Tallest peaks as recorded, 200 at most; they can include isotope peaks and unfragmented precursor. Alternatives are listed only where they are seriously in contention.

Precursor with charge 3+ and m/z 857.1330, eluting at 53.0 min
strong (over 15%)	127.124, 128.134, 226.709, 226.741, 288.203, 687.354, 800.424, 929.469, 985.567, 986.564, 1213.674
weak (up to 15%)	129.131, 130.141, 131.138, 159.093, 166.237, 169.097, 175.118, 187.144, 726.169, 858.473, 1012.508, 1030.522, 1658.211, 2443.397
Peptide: [TMT6plex]-EVDGGLETLNVDLPAVITTDLR, 90%
Formula: C109[13C]4H190N27[15N]O39
Theoretical neutral mass: 2568.3850 Da
Bonds covered: 8 of 21
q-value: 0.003
Fragment matches: y_2 (288.20), y_9 (985.57), b_7 (929.47), b_5 (687.35), y_9 isotope (986.56), b_6 (800.42), y_11 (1213.67), reporter ion (128.13), reporter ion (127.12), reporter ion (131.14), b_8-H2O (1012.51), b_8 (1030.52), internal-PA (169.10), reporter ion (130.14), y_1 (175.12), reporter ion (129.13)

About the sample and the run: Source organism: Arabidopsis thaliana. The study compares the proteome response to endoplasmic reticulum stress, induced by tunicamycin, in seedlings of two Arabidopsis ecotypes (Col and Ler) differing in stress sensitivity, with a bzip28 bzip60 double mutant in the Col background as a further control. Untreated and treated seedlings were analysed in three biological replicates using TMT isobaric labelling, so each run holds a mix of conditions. Conditions of this sample: material: whole seedlings. The proteins had been digested by trypsin. Spectra from Q Exactive, fragmentation method HCD.